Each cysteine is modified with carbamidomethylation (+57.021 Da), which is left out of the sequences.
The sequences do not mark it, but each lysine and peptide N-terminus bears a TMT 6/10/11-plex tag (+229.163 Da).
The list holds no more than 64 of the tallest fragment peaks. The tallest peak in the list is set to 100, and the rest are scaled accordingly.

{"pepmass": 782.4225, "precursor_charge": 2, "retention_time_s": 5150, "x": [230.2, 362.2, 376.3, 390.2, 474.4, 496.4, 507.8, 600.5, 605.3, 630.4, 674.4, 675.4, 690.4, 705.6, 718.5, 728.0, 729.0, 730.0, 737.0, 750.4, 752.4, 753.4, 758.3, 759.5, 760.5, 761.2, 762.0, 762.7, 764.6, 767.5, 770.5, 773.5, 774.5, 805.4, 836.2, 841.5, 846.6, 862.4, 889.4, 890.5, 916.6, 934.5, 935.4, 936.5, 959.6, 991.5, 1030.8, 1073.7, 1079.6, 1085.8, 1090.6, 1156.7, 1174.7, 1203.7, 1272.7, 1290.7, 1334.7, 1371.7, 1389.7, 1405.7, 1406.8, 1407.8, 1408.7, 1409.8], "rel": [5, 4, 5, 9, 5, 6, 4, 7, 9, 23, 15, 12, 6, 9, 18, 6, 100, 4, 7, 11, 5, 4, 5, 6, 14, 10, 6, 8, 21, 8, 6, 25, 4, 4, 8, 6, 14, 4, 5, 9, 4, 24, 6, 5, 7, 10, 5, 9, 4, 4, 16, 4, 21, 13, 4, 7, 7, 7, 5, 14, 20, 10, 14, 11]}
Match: CTNLSEGVLSVR, 0.99
Elemental formula: C62[13C]4H115N18[15N]O22S | Theoretical neutral mass: 1562.8289 Da | Precursor mass error: +1.0 ppm | Share of listed intensity explained: 39% | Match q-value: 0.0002 | Observed mass: 1562.830 Da | Order taken from the database: none
Fragment annotation: 474.4 -> y4, 630.4 -> y6, 759.5 -> y7, 846.6 -> y8, 959.6 -> y9, 1073.7 -> y10, 1174.7 -> y11, 390.2 -> b1, 605.3 -> b3, 718.5 -> b4, 805.4 -> b5, 934.5 -> b6, 991.5 -> b7, 1090.6 -> b8, 1203.7 -> b9, 1290.7 -> b10, 1389.7 -> b11, 1156.7 -> y11-H2O, 916.6 -> b6-H2O, 1272.7 -> b10-H2O, 1371.7 -> b11-H2O, 362.2 -> a1, 690.4 -> a4, 773.5 -> parent-H2O++, 935.4 -> b6 isotope

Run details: Sample organism: Homo sapiens. Conditions of this sample: run type: fraction series; strain: Jurkat; material: cells; health: T-cell acute lymphoblastic leukemia cell line; time: 4 hours; tmt channels: vehicle (DMSO) x3, ALV1 1 µM, ALV2 1 µM; fraction: 24. Peptides were produced with trypsin as the protease. Data were collected with CID fragmentation on Orbitrap Fusion Lumos. Low-resolution MS/MS; allow 0.5 m/z on fragment masses.